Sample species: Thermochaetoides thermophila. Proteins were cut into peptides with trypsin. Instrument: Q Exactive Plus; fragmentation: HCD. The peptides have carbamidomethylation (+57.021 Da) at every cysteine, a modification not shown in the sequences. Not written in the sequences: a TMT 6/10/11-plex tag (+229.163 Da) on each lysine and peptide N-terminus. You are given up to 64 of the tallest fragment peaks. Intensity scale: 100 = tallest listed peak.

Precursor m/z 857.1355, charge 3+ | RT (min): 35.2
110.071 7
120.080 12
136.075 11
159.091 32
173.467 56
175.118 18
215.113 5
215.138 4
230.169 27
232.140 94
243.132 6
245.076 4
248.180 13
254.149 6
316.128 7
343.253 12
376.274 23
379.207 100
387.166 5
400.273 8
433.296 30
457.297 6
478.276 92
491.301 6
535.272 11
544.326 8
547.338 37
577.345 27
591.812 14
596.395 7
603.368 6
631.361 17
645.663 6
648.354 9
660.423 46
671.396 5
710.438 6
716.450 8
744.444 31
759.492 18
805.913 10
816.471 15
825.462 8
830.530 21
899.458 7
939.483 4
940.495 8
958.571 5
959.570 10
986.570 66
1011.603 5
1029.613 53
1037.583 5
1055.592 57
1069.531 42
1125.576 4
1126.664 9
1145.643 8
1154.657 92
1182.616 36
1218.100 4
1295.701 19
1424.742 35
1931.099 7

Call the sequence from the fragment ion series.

Precursor m/z 857.1355 at 3+ works out to 2568.385 Da neutral mass.

y ions in order from the C-terminus, measured from water plus a proton (19.018):
y1 376.274: +357.256 = K(+229.16)
y2 433.296: +57.022 = G
y3 547.338: +114.042 = N
y4 660.423: +113.085 = L/I
y5 759.492: +99.069 = V
y6 830.530: +71.038 = A
y7 959.570: +129.040 = E
y8 1145.643: +186.073 = W
Difference between MH+ and the last y ion: 1423.75 = a gap, not read here

b series from the N-terminal end, starting value H+ (1.007):
b1 343.253: +342.246 = L/I with the terminal +229.16
b2 400.273: +57.020 = G
b4 596.395: +196.122 = maybe P + V; order not shown
b5 710.438: +114.043 = N
b6 825.462: +115.024 = D
b7 940.495: +115.033 = D
b8 1069.531: +129.036 = E
b9 1182.616: +113.085 = L/I
b10 1295.701: +113.085 = L/I
b11 1424.742: +129.041 = E

The steps fix LG[gap 196.122]NDDELLEWEAVLNGK, where a mass stands for residues that they leave open. I and L are not distinguished.

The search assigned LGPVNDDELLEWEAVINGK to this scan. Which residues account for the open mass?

196.122 = PV (calculated 196.121)
Calculated mass 2568.384 Da; observed 2568.385 Da.

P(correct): 0.99
Fragment ions: 376.274 = y1 | 433.296 = y2 | 547.338 = y3 | 660.423 = y4 | 759.492 = y5 | 830.530 = y6 | 959.570 = y7 | 1145.643 = y8 | 343.253 = b1 | 400.273 = b2 | 596.395 = b4 | 710.438 = b5 | 825.462 = b6 | 940.495 = b7 | 1069.531 = b8 | 1182.616 = b9 | 1295.701 = b10 | 1424.742 = b11 | 254.149 = int GPV | 387.166 = int WEA | 159.091 = imm. W | 230.169 = tag ion